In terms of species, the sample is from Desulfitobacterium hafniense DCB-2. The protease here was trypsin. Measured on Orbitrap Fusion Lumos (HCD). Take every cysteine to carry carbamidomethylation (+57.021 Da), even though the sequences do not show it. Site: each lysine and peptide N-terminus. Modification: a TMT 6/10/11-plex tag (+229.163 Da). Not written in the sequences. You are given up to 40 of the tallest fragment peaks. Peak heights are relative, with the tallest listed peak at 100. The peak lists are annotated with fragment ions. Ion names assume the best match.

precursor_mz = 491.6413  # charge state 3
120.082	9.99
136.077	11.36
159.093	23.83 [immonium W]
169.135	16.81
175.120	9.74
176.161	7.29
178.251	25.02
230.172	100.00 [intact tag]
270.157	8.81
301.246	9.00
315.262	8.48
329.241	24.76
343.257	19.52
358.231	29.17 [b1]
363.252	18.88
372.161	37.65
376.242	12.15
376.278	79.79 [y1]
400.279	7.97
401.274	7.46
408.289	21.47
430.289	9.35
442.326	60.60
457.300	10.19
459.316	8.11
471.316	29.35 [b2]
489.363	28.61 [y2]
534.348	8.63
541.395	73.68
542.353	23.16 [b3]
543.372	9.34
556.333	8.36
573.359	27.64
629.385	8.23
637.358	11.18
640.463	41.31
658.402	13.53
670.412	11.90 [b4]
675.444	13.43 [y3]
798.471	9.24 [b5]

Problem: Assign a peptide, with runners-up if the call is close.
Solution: QIAQQWLK (almost certain)

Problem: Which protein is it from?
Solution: DUF1836 domain-containing protein (Dhaf_2901, B8FYK1), residues 176 to 183.

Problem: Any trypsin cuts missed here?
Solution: No missed sites.

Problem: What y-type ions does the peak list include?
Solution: y1, y2 and y3.

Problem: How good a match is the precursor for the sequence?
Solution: We calculate m/z 491.6378, so the error is +7.0 ppm.